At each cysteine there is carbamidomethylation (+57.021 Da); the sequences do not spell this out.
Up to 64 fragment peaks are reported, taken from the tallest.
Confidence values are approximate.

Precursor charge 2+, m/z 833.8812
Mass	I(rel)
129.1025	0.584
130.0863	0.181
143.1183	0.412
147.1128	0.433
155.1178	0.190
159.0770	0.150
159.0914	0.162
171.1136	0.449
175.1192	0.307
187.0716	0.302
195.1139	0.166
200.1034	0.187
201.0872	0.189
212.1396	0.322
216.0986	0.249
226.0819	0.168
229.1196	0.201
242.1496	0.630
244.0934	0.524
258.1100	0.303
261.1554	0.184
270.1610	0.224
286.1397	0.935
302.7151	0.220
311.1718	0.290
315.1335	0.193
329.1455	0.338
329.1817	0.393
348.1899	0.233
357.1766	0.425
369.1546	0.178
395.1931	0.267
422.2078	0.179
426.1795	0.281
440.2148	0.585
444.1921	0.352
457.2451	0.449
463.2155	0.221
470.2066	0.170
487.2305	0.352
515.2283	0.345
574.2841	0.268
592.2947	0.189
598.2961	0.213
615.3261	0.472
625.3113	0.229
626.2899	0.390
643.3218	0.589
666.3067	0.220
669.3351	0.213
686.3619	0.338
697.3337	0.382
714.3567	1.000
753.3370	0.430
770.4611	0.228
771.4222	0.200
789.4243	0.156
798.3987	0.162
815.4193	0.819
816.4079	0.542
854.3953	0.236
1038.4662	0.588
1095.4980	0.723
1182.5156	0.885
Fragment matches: {"129.10": "y(1)-H2O", "130.09": "y(1)-NH3", "143.12": "a(2)", "147.11": "y(1)", "171.11": "b(2)", "286.14": "b(3)", "329.15": "int. SGPS", "329.18": "a(4)", "357.18": "b(4)", "666.31": "y(7)", "753.34": "y(8)", "854.40": "y(9)", "1038.47": "y(11)", "1095.50": "y(12)", "1182.52": "y(13)"}
Proposed sequence: GLDAQSGPSTSSGSNSSK (99%)
Backbone bonds with an ion: 10 of 17
Source protein: Carrier protein (C2) (CELE_T09F3.2, G5EEG6)
Location: 40-57
Measured neutral mass: 1665.748 Da

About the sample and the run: Species listed for the study: Caenorhabditis elegans and Homo sapiens. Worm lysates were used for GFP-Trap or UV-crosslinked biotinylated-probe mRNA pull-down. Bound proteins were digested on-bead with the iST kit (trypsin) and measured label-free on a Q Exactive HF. Cleaved with trypsin. MS/MS on Q Exactive HF, fragmentation by HCD.